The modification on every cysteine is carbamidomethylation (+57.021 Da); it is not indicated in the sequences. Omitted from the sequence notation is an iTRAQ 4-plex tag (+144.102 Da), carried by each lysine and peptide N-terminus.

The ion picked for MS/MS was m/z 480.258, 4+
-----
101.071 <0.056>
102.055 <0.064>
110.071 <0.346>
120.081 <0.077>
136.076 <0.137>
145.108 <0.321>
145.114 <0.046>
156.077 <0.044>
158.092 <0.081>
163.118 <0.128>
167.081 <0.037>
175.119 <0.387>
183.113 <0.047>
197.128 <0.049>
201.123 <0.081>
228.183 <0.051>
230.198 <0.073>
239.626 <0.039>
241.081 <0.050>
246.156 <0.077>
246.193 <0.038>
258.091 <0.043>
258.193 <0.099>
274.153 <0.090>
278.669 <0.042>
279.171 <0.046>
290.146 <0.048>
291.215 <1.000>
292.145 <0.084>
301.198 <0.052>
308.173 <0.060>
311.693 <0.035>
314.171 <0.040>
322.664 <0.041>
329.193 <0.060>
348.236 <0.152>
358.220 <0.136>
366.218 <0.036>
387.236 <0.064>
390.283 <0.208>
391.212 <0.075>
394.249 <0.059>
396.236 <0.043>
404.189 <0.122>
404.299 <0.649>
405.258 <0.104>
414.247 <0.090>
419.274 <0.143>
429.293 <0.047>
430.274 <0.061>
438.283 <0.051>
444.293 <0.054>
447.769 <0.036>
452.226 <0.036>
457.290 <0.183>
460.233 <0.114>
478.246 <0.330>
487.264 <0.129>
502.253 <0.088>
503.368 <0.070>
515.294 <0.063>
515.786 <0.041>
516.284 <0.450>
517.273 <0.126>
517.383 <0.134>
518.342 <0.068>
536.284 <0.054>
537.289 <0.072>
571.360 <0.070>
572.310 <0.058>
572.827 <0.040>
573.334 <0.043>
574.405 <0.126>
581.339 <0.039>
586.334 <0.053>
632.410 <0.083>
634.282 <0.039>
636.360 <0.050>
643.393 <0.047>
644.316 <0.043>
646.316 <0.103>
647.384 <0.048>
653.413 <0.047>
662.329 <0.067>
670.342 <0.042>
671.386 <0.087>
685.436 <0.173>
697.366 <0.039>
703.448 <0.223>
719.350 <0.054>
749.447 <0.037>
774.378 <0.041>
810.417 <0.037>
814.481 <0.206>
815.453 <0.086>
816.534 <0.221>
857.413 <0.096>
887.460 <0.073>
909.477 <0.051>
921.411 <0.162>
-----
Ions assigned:
b6++: 516.284
y1: 175.119
whole tag: 145.108
y4: 517.273
y3: 404.189
y5: 646.316
b1: 258.193
y1-NH3: 158.092
a1: 230.198
y7: 887.460
immonium E: 102.055
b3: 515.294
b4++: 394.249
immonium Q: 101.071
y2: 290.146
b7++ isotope: 573.334
y6: 774.378
b7++: 572.827
Best match: LQEKEDLQELNDR
Confidence: 99%
Modified residues: only the fixed ones; Molecular formula: C75[13C]6H136N22[15N]2O29; Monoisotopic mass: 1917.0047 Da; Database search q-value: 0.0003; Protein: Prelamin-A/C (Lmna, P48678); Location: 29-41; Residues the ladder does not order: Q2-E3, E5-D6

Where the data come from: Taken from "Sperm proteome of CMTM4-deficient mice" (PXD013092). Sample species: Mus musculus. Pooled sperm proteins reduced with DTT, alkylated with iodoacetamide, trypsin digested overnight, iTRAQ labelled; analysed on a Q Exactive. Sample conditions: material: sperm; itraq mix: Cmtm4 knockout and wild type. Cleaved with trypsin. Note that the instrument was Q Exactive.